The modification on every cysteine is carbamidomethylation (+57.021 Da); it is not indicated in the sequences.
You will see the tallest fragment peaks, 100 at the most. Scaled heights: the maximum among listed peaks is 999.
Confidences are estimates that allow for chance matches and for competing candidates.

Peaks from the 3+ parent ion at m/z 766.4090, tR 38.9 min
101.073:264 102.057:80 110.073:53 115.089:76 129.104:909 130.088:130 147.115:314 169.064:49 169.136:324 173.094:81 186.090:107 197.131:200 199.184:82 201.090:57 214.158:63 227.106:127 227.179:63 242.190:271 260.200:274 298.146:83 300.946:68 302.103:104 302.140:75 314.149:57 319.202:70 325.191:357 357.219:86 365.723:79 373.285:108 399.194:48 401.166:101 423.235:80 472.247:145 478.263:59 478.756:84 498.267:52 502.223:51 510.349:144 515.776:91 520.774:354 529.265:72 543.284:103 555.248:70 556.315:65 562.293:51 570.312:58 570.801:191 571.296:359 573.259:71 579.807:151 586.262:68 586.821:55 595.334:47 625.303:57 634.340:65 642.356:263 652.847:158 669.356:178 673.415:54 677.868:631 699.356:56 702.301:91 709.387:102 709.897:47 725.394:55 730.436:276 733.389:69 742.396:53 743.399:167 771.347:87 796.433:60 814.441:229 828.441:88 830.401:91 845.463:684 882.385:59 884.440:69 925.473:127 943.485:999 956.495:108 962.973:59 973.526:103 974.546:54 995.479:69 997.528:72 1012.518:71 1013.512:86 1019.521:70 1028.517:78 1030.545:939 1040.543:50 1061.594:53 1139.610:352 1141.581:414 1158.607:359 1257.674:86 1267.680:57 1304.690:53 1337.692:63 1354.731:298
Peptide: LKDGEVTAEPVQGQN[Deamidated]GYHIIK [firm]
Mods: deamidation on N15; Chemical formula: C101H161N27O34; Share of listed intensity explained: 84%; Cleavages seen: 18 of 20; Protein: Foldase protein PrsA (prsA, A0AAW8RA13); Residues the ladder does not order: L1-K2, G4-E5
Assignments: 147.115 is y1, 260.200 is y2, 373.285 is y3, 510.349 is y4, 673.415 is y5, 730.436 is y6, 365.723 is y6++, 845.463 is y7, 423.235 is y7++, 973.526 is y8, 1030.545 is y9, 515.776 is y9++, 1158.607 is y10, 579.807 is y10++, 1257.674 is y11, 1354.731 is y12, 677.868 is y12++, 742.396 is y13++, 1028.517 is y19++, 242.190 is b2, 357.219 is b3, 543.284 is b5, 642.356 is b6, 743.399 is b7, 814.441 is b8, 943.485 is b9, 472.247 is b9++, 1040.543 is b10, 520.774 is b10++, 1139.610 is b11, 570.312 is b11++, 1267.680 is b12, 634.340 is b12++, 962.973 is b18++, 1019.521 is b19++, 129.104 is y1-H2O, 130.088 is y1-NH3, 828.441 is y7-NH3, 956.495 is y8-NH3, 478.756 is y8-NH3++, 1013.512 is y9-NH3, 1141.581 is y10-NH3, 571.296 is y10-NH3++, 669.356 is y12-NH3++, 733.389 is y13-H2O++, 725.394 is b7-H2O, 796.433 is b8-H2O, 925.473 is b9-H2O, 169.136 is internal PV-CO, 173.094 is internal TA, 186.090 is internal QG, 197.131 is internal PV, 199.184 is internal II-CO, 201.090 is internal AE, 227.106 is internal EP, 227.179 is internal II, 298.146 is internal AEP, 302.103 is internal DGE, 302.140 is internal TAE, 314.149 is internal QGQ, 325.191 is internal PVQ, 399.194 is internal TAEP, 625.303 is internal PVQGQN[Deamidated], 101.073 is Imm-Q, 102.057 is Imm-E, 110.073 is Imm-H

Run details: Sample details: material: bacterial cells; medium: meat simulation medium; time: exponential growth phase. The digestion used trypsin. Instrument: Q Exactive HF-X; fragmentation: HCD.